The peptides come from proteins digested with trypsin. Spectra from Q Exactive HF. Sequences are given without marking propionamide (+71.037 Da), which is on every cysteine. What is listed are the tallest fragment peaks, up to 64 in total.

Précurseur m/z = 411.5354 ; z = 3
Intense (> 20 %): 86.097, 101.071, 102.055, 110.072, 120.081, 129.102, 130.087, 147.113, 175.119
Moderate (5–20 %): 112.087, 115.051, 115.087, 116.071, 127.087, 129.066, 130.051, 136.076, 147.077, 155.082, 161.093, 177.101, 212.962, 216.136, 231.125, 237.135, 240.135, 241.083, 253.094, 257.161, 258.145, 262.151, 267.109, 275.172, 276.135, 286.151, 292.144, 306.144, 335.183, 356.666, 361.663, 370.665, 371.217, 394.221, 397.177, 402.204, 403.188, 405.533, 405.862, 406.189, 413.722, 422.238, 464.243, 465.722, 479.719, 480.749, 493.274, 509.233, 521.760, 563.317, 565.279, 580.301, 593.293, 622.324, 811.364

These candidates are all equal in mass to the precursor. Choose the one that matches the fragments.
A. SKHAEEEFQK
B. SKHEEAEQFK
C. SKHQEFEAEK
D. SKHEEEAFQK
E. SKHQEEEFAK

Pick D, SKHEEEAFQK. Ion matches (b and y): 9 for A, 9 for B, 4 for C, 13 for D and 4 for E.

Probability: 0.99
Peaks accounted for: y1 at 147.113, y2 at 275.172, y3 at 422.238, y4 at 493.274, y5 at 622.324, y8(2+) at 509.233, b2 at 216.136, b3(2+) at 177.101, b5(2+) at 306.144, b6(2+) at 370.665, b7 at 811.364, b7(2+) at 406.189, b8(2+) at 479.719, y1-18 at 129.102, y1-17 at 130.087, y2-18 at 257.161, y2-17 at 258.145, b3-18 at 335.183, b6-18(2+) at 361.663, b7-18(2+) at 397.177, p-18(3+) at 405.533, p-17(3+) at 405.862, imm Q at 101.071, imm E at 102.055, imm H at 110.072, imm F at 120.081